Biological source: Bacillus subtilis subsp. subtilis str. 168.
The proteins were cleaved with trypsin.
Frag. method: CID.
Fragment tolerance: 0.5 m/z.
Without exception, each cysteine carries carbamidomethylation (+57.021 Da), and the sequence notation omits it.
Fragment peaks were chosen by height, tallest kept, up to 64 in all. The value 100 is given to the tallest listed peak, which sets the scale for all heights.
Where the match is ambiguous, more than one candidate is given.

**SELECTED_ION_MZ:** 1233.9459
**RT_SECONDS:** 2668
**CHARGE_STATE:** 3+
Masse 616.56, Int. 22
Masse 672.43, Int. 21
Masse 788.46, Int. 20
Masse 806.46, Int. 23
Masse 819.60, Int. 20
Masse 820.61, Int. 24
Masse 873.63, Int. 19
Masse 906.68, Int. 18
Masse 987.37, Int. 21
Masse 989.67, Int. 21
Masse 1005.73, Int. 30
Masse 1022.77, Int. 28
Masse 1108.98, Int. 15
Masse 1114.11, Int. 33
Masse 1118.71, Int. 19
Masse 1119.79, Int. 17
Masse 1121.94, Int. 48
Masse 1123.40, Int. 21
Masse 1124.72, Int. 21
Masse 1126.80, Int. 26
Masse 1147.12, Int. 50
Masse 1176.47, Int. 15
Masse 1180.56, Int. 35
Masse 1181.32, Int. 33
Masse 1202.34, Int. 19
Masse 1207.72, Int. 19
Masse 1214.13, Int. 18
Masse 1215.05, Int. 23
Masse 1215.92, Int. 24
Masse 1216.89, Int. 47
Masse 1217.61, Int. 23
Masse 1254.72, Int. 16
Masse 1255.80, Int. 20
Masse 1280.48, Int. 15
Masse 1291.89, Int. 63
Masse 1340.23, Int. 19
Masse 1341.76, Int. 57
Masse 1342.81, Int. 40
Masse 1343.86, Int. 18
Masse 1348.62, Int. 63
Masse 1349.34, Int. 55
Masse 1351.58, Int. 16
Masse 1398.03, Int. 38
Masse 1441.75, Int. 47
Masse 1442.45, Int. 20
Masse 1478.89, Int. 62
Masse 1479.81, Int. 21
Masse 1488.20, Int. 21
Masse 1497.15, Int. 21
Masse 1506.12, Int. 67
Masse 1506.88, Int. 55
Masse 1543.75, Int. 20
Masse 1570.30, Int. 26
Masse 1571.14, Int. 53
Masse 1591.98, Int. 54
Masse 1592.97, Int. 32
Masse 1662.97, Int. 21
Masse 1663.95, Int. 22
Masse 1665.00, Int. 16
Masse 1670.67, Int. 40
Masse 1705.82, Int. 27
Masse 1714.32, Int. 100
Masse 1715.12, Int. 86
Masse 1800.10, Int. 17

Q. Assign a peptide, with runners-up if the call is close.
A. VYVSLKESVLDPQGSAVQHALHSMTYNEVQDVR
ID confidence: high, 99%
Alternative assignments: none close

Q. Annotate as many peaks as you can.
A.
1714.32 b31++
1506.12 y27++
1291.89 y23++
1348.62 y24++
1478.89 y12+
1341.76 y11+
1591.98 y13+
1121.94 y20++
1342.81 y11+ 13C
1398.03 y25++
1180.56 b22++
1592.97 y13+ 13C
1005.73 b9+
1022.77 y8+
1215.05 b23-H2O++
1663.95 y14+ 13C
616.56 y5+
1479.81 y12+ 13C
1662.97 y14+
819.60 b7+
1118.71 b10+
906.68 b8+
1800.10 y15+
1254.72 y10+
1280.48 b24-H2O++

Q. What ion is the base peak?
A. m/z 1714.32 is b31++: the first 31 residues (VYVSLKESVLDPQGSAVQHALHSMTYNEVQD), charge 2+.

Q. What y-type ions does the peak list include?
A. y5, y8, y10, y11, y12, y13, y14, y15, y20, y23, y24, y25 and y27.

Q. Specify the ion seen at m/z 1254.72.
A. Identity of m/z 1254.72: y10+ - the last 10 residues (MTYNEVQDVR), charge 1+.

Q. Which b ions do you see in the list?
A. b7, b8, b9, b10, b22 and b31.